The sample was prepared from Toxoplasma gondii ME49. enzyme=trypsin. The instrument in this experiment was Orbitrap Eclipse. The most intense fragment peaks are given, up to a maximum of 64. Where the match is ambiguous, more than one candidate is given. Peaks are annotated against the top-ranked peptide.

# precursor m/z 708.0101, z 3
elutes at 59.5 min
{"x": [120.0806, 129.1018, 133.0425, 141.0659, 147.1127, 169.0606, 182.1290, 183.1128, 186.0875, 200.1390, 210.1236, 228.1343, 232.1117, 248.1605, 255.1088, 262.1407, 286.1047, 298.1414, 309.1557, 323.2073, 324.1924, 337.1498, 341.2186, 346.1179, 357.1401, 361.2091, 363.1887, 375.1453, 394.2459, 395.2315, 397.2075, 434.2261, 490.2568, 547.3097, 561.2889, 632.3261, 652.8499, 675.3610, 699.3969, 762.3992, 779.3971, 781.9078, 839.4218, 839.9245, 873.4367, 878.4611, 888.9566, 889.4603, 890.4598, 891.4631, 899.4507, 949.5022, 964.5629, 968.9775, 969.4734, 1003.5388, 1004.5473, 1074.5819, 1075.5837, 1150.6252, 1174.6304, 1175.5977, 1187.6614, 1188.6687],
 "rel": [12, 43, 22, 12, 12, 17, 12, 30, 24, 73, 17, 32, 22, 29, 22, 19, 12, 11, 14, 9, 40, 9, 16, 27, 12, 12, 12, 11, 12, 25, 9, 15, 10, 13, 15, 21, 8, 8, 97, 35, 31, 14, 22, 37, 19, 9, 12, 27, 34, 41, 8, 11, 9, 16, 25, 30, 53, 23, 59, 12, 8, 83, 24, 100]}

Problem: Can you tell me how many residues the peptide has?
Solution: A total of 20 residues.

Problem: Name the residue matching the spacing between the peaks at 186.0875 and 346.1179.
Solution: Delta = 160.0304; match: cysteine (C) with carbamidomethylation (residue mass 160.0306).

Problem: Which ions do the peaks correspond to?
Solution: y1 +K (147.1127); y2 +D (262.1407); y3 +V (361.2091); y4 +E (490.2568); y5 +A (561.2889); y6 +A (632.3261); y7 +F (779.3971); y8 +V (878.4611); y9 +A (949.5022); y11 +PE (1175.5977); y15++ (781.9078); y16++ +D (839.4218); y17++ +V (888.9566); y18++ +C[Carbamidomethyl] (968.9775); b2 +AN (186.0875); b3 +C[Carbamidomethyl] (346.1179); y1-H2O (129.1018); b2-NH3 (169.0606); int(PEA) (298.1414); int(PEAV) (397.2075); imm(F) (120.0806); imm(C(cam)) (133.0425); y16++ isotope (839.9245); y17++ isotope (889.4603); y18++ isotope (969.4734)

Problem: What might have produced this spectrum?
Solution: ANC[Carbamidomethyl]VDSTAKPEAVFAAEVDK
Estimated probability: 0.99

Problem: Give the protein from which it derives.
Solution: rRNA 2'-O-methyltransferase fibrillarin (TGME49_311430, A0A125YVR6), residues 250 to 269.

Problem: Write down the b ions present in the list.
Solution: b2 and b3.

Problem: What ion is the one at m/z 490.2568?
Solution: Ion: y4. m/z: 490.2568. Corresponds to the last 4 residues (EVDK), charge 1+.